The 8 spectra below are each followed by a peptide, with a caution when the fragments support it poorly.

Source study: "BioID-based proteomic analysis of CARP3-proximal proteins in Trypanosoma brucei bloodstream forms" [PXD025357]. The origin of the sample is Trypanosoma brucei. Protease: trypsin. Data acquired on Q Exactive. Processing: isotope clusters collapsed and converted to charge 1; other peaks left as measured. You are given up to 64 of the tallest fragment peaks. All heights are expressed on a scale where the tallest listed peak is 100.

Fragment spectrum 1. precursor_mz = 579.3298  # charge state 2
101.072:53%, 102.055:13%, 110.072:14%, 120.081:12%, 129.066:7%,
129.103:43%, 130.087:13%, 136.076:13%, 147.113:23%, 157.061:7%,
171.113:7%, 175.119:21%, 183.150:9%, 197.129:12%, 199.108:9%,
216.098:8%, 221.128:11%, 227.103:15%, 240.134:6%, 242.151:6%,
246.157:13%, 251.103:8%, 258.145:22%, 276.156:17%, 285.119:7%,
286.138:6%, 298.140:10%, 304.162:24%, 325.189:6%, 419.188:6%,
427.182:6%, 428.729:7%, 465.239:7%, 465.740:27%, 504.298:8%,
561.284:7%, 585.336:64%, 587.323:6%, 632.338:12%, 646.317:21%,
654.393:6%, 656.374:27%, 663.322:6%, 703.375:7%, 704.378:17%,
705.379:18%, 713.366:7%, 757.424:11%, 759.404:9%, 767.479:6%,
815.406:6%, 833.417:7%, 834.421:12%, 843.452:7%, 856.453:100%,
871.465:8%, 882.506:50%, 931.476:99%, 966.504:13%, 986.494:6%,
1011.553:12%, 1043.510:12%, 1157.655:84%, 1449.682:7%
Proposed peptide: LREVVGLDEK
Certainty: high
Alternative assignments: none found
Molecular formula: C50H88N14O17; Precursor error: -0.1 ppm; Intensity explained: 26%
Identified fragments:
101.072:53% = n/a, 102.055:13% = E immonium, 110.072:14% = n/a, 120.081:12% = n/a, 129.066:7% = n/a,
129.103:43% = y1-H2O+, 130.087:13% = y1-NH3+, 136.076:13% = n/a, 147.113:23% = y1+, 157.061:7% = n/a,
171.113:7% = n/a, 175.119:21% = n/a, 183.150:9% = n/a, 197.129:12% = n/a, 199.108:9% = n/a,
216.098:8% = n/a, 221.128:11% = n/a, 227.103:15% = n/a, 240.134:6% = n/a, 242.151:6% = n/a,
246.157:13% = n/a, 251.103:8% = n/a, 258.145:22% = y2-H2O+, 276.156:17% = y2+, 285.119:7% = n/a,
286.138:6% = n/a, 298.140:10% = n/a, 304.162:24% = n/a, 325.189:6% = n/a, 419.188:6% = n/a,
427.182:6% = n/a, 428.729:7% = n/a, 465.239:7% = n/a, 465.740:27% = n/a, 504.298:8% = n/a,
561.284:7% = y5+, 585.336:64% = n/a, 587.323:6% = n/a, 632.338:12% = n/a, 646.317:21% = n/a,
654.393:6% = b6+, 656.374:27% = n/a, 663.322:6% = n/a, 703.375:7% = n/a, 704.378:17% = n/a,
705.379:18% = n/a, 713.366:7% = n/a, 757.424:11% = n/a, 759.404:9% = n/a, 767.479:6% = b7+,
815.406:6% = n/a, 833.417:7% = n/a, 834.421:12% = n/a, 843.452:7% = n/a, 856.453:100% = n/a,
871.465:8% = n/a, 882.506:50% = b8+, 931.476:99% = n/a, 966.504:13% = n/a, 986.494:6% = n/a,
1011.553:12% = b9+, 1043.510:12% = n/a, 1157.655:84% = parent+, 1449.682:7% = n/a

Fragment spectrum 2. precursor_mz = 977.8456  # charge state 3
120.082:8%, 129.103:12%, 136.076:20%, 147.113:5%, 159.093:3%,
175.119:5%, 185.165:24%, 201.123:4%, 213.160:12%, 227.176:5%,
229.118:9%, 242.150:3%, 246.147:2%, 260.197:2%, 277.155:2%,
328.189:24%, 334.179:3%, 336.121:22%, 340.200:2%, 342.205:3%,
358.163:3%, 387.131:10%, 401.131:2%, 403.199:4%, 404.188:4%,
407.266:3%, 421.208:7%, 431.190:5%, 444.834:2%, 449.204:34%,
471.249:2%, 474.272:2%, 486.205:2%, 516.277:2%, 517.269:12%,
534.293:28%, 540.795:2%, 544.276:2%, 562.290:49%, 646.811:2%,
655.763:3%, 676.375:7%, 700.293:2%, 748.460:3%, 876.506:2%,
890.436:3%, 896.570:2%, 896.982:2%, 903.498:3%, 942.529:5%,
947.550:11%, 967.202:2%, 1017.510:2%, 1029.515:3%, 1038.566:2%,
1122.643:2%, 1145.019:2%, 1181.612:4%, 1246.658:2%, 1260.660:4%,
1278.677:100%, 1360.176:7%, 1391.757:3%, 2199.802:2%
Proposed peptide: VLDLEGNDLGLTKDDSDALAQLVEFIK
Certainty: high
Alternative assignments: none found
Molecular formula: C129H211N31O46; Precursor error: +0.9 ppm; Intensity explained: 25%
Identified fragments:
120.082:8% = F immonium, 129.103:12% = y1-H2O+, 136.076:20% = n/a, 147.113:5% = y1+, 159.093:3% = n/a,
175.119:5% = n/a, 185.165:24% = a2+, 201.123:4% = n/a, 213.160:12% = b2+, 227.176:5% = n/a,
229.118:9% = n/a, 242.150:3% = n/a, 246.147:2% = n/a, 260.197:2% = y2+, 277.155:2% = n/a,
328.189:24% = b3+, 334.179:3% = n/a, 336.121:22% = n/a, 340.200:2% = n/a, 342.205:3% = internal-LDL,
358.163:3% = internal-DLE, 387.131:10% = n/a, 401.131:2% = n/a, 403.199:4% = n/a, 404.188:4% = n/a,
407.266:3% = y3+, 421.208:7% = n/a, 431.190:5% = n/a, 444.834:2% = n/a, 449.204:34% = n/a,
471.249:2% = internal-LDLE, 474.272:2% = n/a, 486.205:2% = n/a, 516.277:2% = n/a, 517.269:12% = n/a,
534.293:28% = n/a, 540.795:2% = n/a, 544.276:2% = n/a, 562.290:49% = n/a, 646.811:2% = n/a,
655.763:3% = n/a, 676.375:7% = n/a, 700.293:2% = n/a, 748.460:3% = y6+, 876.506:2% = y7+,
890.436:3% = n/a, 896.570:2% = n/a, 896.982:2% = y16++, 903.498:3% = n/a, 942.529:5% = n/a,
947.550:11% = y8+, 967.202:2% = n/a, 1017.510:2% = n/a, 1029.515:3% = n/a, 1038.566:2% = y19++,
1122.643:2% = n/a, 1145.019:2% = n/a, 1181.612:4% = y22++, 1246.658:2% = n/a, 1260.660:4% = n/a,
1278.677:100% = n/a, 1360.176:7% = y25++, 1391.757:3% = n/a, 2199.802:2% = n/a

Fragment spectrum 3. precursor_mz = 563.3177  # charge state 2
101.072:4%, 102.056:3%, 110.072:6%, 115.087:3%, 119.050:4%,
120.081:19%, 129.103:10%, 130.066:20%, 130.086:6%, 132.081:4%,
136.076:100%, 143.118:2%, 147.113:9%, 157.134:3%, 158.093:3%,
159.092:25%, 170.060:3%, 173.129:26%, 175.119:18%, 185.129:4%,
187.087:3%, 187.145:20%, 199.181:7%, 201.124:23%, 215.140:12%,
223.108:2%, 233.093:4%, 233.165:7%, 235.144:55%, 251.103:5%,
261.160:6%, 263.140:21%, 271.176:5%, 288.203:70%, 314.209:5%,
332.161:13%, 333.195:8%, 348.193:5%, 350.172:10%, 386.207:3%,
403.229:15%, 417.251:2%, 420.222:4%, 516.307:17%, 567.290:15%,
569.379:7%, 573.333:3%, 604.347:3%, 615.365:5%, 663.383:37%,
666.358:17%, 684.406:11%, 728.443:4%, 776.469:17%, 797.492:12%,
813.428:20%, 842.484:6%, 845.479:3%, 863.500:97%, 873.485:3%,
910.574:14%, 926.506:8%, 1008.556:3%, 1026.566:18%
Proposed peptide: VYSLFIDLR
Certainty: very high
Alternative assignments: none found
Molecular formula: C54H84N12O14; Precursor error: -1.9 ppm; Intensity explained: 65%
Identified fragments:
101.072:4% = n/a, 102.056:3% = n/a, 110.072:6% = n/a, 115.087:3% = n/a, 119.050:4% = n/a,
120.081:19% = F immonium, 129.103:10% = n/a, 130.066:20% = n/a, 130.086:6% = n/a, 132.081:4% = n/a,
136.076:100% = Y immonium, 143.118:2% = n/a, 147.113:9% = n/a, 157.134:3% = n/a, 158.093:3% = y1-NH3+,
159.092:25% = n/a, 170.060:3% = n/a, 173.129:26% = internal-SL-CO, 175.119:18% = y1+, 185.129:4% = n/a,
187.087:3% = n/a, 187.145:20% = n/a, 199.181:7% = n/a, 201.124:23% = internal-SL, 215.140:12% = n/a,
223.108:2% = internal-YS-CO, 233.093:4% = internal-YS-H2O, 233.165:7% = internal-LF-CO, 235.144:55% = a2+, 251.103:5% = internal-YS,
261.160:6% = internal-LF, 263.140:21% = b2+, 271.176:5% = y2-NH3+, 288.203:70% = y2+, 314.209:5% = n/a,
332.161:13% = b3-H2O+, 333.195:8% = n/a, 348.193:5% = internal-SLF, 350.172:10% = b3+, 386.207:3% = y3-NH3+,
403.229:15% = y3+, 417.251:2% = n/a, 420.222:4% = n/a, 516.307:17% = n/a, 567.290:15% = n/a,
569.379:7% = n/a, 573.333:3% = n/a, 604.347:3% = n/a, 615.365:5% = n/a, 663.383:37% = y5+,
666.358:17% = n/a, 684.406:11% = n/a, 728.443:4% = n/a, 776.469:17% = y6+, 797.492:12% = n/a,
813.428:20% = n/a, 842.484:6% = n/a, 845.479:3% = n/a, 863.500:97% = y7+, 873.485:3% = n/a,
910.574:14% = n/a, 926.506:8% = n/a, 1008.556:3% = y8-H2O+, 1026.566:18% = y8+

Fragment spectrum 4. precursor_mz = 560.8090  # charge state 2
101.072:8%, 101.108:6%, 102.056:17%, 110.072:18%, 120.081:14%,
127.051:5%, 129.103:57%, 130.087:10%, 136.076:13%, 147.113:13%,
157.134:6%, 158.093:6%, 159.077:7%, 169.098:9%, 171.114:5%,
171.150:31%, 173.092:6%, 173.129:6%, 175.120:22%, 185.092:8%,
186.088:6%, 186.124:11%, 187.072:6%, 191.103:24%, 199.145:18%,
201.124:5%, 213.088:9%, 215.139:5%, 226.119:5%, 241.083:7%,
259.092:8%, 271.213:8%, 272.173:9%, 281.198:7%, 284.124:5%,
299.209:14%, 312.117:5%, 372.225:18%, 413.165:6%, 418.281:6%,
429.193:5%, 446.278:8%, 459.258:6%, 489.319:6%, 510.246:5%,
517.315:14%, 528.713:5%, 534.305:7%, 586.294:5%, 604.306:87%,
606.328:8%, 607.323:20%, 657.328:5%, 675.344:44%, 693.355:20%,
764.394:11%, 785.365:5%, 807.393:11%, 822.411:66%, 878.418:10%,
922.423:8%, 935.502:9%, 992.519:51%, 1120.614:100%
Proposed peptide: KGIFAPSASSR
Certainty: very high
Alternative assignments: none found
Molecular formula: C49H81N15O15; Precursor error: -0.2 ppm; Intensity explained: 52%
Identified fragments:
101.072:8% = n/a, 101.108:6% = a1+, 102.056:17% = n/a, 110.072:18% = n/a, 120.081:14% = F immonium,
127.051:5% = n/a, 129.103:57% = n/a, 130.087:10% = n/a, 136.076:13% = n/a, 147.113:13% = n/a,
157.134:6% = n/a, 158.093:6% = y1-NH3+, 159.077:7% = n/a, 169.098:9% = b2-NH3+, 171.114:5% = n/a,
171.150:31% = n/a, 173.092:6% = n/a, 173.129:6% = n/a, 175.120:22% = y1+, 185.092:8% = n/a,
186.088:6% = n/a, 186.124:11% = b2+, 187.072:6% = n/a, 191.103:24% = n/a, 199.145:18% = n/a,
201.124:5% = n/a, 213.088:9% = n/a, 215.139:5% = n/a, 226.119:5% = n/a, 241.083:7% = n/a,
259.092:8% = n/a, 271.213:8% = a3+, 272.173:9% = n/a, 281.198:7% = b3-H2O+, 284.124:5% = n/a,
299.209:14% = b3+, 312.117:5% = n/a, 372.225:18% = n/a, 413.165:6% = n/a, 418.281:6% = a4+,
429.193:5% = n/a, 446.278:8% = b4+, 459.258:6% = n/a, 489.319:6% = a5+, 510.246:5% = n/a,
517.315:14% = b5+, 528.713:5% = n/a, 534.305:7% = n/a, 586.294:5% = y6-H2O+, 604.306:87% = y6+,
606.328:8% = n/a, 607.323:20% = n/a, 657.328:5% = y7-H2O+, 675.344:44% = y7+, 693.355:20% = n/a,
764.394:11% = n/a, 785.365:5% = n/a, 807.393:11% = n/a, 822.411:66% = y8+, 878.418:10% = n/a,
922.423:8% = n/a, 935.502:9% = y9+, 992.519:51% = y10+, 1120.614:100% = parent+

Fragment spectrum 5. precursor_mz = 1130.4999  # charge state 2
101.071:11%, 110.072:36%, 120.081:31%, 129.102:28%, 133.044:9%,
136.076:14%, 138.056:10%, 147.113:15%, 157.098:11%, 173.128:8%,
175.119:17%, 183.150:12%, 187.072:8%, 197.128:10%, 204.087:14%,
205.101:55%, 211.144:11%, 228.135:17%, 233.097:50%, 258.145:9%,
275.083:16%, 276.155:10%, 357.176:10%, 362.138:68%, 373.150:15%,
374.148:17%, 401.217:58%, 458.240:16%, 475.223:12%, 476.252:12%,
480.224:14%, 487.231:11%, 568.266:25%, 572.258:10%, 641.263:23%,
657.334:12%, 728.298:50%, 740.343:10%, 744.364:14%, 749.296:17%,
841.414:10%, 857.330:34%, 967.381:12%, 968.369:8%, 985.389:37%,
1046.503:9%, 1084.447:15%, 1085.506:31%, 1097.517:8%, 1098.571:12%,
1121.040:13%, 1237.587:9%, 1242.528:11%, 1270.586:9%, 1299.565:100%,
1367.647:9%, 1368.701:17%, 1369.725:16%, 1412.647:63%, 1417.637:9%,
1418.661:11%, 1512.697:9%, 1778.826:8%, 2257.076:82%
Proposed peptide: TMELNC[Carbamidomethyl]VIGSAVQEC[Carbamidomethyl]YEEK
Certainty: very high
Alternative assignments: none found
Molecular formula: C93H150N24O35S3; Precursor error: -0.2 ppm; Intensity explained: 56%
Identified fragments:
101.071:11% = Q immonium, 110.072:36% = n/a, 120.081:31% = n/a, 129.102:28% = y1-H2O+, 133.044:9% = C(cam) immonium,
136.076:14% = Y immonium, 138.056:10% = n/a, 147.113:15% = y1+, 157.098:11% = n/a, 173.128:8% = n/a,
175.119:17% = n/a, 183.150:12% = n/a, 187.072:8% = n/a, 197.128:10% = n/a, 204.087:14% = n/a,
205.101:55% = a2+, 211.144:11% = n/a, 228.135:17% = internal-LN, 233.097:50% = b2+, 258.145:9% = y2-H2O+,
275.083:16% = internal-NC[Carbamidomethyl], 276.155:10% = y2+, 357.176:10% = internal-ELN, 362.138:68% = b3+, 373.150:15% = n/a,
374.148:17% = internal-NC[Carbamidomethyl]V, 401.217:58% = n/a, 458.240:16% = n/a, 475.223:12% = b4+, 476.252:12% = n/a,
480.224:14% = n/a, 487.231:11% = internal-LNC[Carbamidomethyl]V, 568.266:25% = y4+, 572.258:10% = n/a, 641.263:23% = y11-H2O++,
657.334:12% = n/a, 728.298:50% = y5+, 740.343:10% = n/a, 744.364:14% = n/a, 749.296:17% = b6+,
841.414:10% = n/a, 857.330:34% = y6+, 967.381:12% = y7-H2O+, 968.369:8% = y7-NH3+, 985.389:37% = y7+,
1046.503:9% = n/a, 1084.447:15% = y8+, 1085.506:31% = n/a, 1097.517:8% = n/a, 1098.571:12% = n/a,
1121.040:13% = n/a, 1237.587:9% = n/a, 1242.528:11% = y10+, 1270.586:9% = n/a, 1299.565:100% = y11+,
1367.647:9% = n/a, 1368.701:17% = n/a, 1369.725:16% = n/a, 1412.647:63% = y12+, 1417.637:9% = n/a,
1418.661:11% = n/a, 1512.697:9% = n/a, 1778.826:8% = n/a, 2257.076:82% = n/a

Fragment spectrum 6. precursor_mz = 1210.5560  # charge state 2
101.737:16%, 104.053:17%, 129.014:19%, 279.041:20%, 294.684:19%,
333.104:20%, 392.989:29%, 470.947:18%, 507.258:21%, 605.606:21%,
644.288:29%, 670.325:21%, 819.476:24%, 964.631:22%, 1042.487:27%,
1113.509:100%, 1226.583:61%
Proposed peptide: EGMSTSMLDELLAETAAYC[Carbamidomethyl]VTK
Certainty: low
Alternative assignments: none found
Identified fragments:
101.737:16% = n/a, 104.053:17% = M immonium, 129.014:19% = n/a, 279.041:20% = n/a, 294.684:19% = n/a,
333.104:20% = n/a, 392.989:29% = n/a, 470.947:18% = n/a, 507.258:21% = y4+, 605.606:21% = n/a,
644.288:29% = n/a, 670.325:21% = y5+, 819.476:24% = n/a, 964.631:22% = n/a, 1042.487:27% = y9+,
1113.509:100% = y10+, 1226.583:61% = n/a

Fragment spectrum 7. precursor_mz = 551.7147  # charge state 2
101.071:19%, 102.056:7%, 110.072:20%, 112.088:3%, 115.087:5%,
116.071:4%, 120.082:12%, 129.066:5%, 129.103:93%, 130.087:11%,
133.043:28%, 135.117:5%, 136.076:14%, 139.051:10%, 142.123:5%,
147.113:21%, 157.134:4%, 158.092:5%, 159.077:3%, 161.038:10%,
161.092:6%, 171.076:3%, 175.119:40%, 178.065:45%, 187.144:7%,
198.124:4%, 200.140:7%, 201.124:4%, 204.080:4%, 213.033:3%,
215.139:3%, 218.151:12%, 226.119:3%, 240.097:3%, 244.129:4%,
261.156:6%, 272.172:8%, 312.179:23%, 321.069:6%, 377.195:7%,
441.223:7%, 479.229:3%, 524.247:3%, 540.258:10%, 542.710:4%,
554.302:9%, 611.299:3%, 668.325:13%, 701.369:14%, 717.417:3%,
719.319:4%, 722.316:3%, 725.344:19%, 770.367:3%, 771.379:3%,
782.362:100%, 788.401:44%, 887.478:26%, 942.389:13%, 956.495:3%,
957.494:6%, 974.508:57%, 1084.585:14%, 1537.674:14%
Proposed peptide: C[Carbamidomethyl]C[Carbamidomethyl]GGGAYAMR
Certainty: very high
Alternative assignments: none found
Molecular formula: C42H67N15O14S3; Precursor error: -0.5 ppm; Intensity explained: 31%
Identified fragments:
101.071:19% = n/a, 102.056:7% = n/a, 110.072:20% = n/a, 112.088:3% = R-NH3 immonium, 115.087:5% = n/a,
116.071:4% = n/a, 120.082:12% = n/a, 129.066:5% = n/a, 129.103:93% = n/a, 130.087:11% = n/a,
133.043:28% = a1+, 135.117:5% = n/a, 136.076:14% = Y immonium, 139.051:10% = n/a, 142.123:5% = n/a,
147.113:21% = n/a, 157.134:4% = n/a, 158.092:5% = y1-NH3+, 159.077:3% = n/a, 161.038:10% = n/a,
161.092:6% = n/a, 171.076:3% = n/a, 175.119:40% = y1+, 178.065:45% = n/a, 187.144:7% = n/a,
198.124:4% = n/a, 200.140:7% = n/a, 201.124:4% = n/a, 204.080:4% = n/a, 213.033:3% = n/a,
215.139:3% = n/a, 218.151:12% = n/a, 226.119:3% = n/a, 240.097:3% = n/a, 244.129:4% = n/a,
261.156:6% = n/a, 272.172:8% = n/a, 312.179:23% = n/a, 321.069:6% = b2+, 377.195:7% = y3+,
441.223:7% = n/a, 479.229:3% = n/a, 524.247:3% = n/a, 540.258:10% = y4+, 542.710:4% = parent-H2O++,
554.302:9% = n/a, 611.299:3% = y5+, 668.325:13% = y6+, 701.369:14% = n/a, 717.417:3% = n/a,
719.319:4% = n/a, 722.316:3% = n/a, 725.344:19% = y7+, 770.367:3% = n/a, 771.379:3% = n/a,
782.362:100% = y8+, 788.401:44% = n/a, 887.478:26% = n/a, 942.389:13% = y9+, 956.495:3% = n/a,
957.494:6% = n/a, 974.508:57% = n/a, 1084.585:14% = n/a, 1537.674:14% = n/a

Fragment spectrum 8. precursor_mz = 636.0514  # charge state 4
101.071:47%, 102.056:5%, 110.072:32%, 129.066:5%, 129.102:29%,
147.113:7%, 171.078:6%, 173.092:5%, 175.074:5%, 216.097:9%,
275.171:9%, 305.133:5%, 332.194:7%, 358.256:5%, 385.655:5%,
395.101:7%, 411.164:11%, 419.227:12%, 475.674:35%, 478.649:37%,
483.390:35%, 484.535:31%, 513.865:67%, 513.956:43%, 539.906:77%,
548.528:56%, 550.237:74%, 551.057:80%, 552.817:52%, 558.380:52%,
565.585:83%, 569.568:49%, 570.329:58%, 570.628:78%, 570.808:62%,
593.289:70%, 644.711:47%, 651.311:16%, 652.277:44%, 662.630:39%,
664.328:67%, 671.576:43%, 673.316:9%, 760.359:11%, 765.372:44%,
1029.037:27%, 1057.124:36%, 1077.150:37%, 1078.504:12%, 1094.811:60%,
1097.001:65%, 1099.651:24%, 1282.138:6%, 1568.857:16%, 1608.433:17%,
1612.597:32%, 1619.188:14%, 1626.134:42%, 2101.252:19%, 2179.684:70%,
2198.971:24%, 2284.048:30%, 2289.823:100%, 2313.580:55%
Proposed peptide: NTAHTADEKQPPTQEQTASSSGGAK
Certainty: high
Alternative assignments: none found
Molecular formula: C102H165N33O43; Precursor error: +1.0 ppm; Intensity explained: 16%
Identified fragments:
101.071:47% = Q immonium, 102.056:5% = E immonium, 110.072:32% = H immonium, 129.066:5% = n/a, 129.102:29% = y1-H2O+,
147.113:7% = y1+, 171.078:6% = n/a, 173.092:5% = n/a, 175.074:5% = n/a, 216.097:9% = b2+,
275.171:9% = y3+, 305.133:5% = n/a, 332.194:7% = y4+, 358.256:5% = n/a, 385.655:5% = n/a,
395.101:7% = n/a, 411.164:11% = n/a, 419.227:12% = y5+, 475.674:35% = n/a, 478.649:37% = n/a,
483.390:35% = n/a, 484.535:31% = n/a, 513.865:67% = n/a, 513.956:43% = n/a, 539.906:77% = n/a,
548.528:56% = n/a, 550.237:74% = n/a, 551.057:80% = n/a, 552.817:52% = n/a, 558.380:52% = n/a,
565.585:83% = n/a, 569.568:49% = n/a, 570.329:58% = n/a, 570.628:78% = n/a, 570.808:62% = n/a,
593.289:70% = y7+, 644.711:47% = n/a, 651.311:16% = n/a, 652.277:44% = n/a, 662.630:39% = n/a,
664.328:67% = y8+, 671.576:43% = n/a, 673.316:9% = n/a, 760.359:11% = b14++, 765.372:44% = y9+,
1029.037:27% = n/a, 1057.124:36% = n/a, 1077.150:37% = n/a, 1078.504:12% = n/a, 1094.811:60% = n/a,
1097.001:65% = n/a, 1099.651:24% = n/a, 1282.138:6% = n/a, 1568.857:16% = n/a, 1608.433:17% = n/a,
1612.597:32% = n/a, 1619.188:14% = n/a, 1626.134:42% = n/a, 2101.252:19% = n/a, 2179.684:70% = n/a,
2198.971:24% = n/a, 2284.048:30% = n/a, 2289.823:100% = n/a, 2313.580:55% = n/a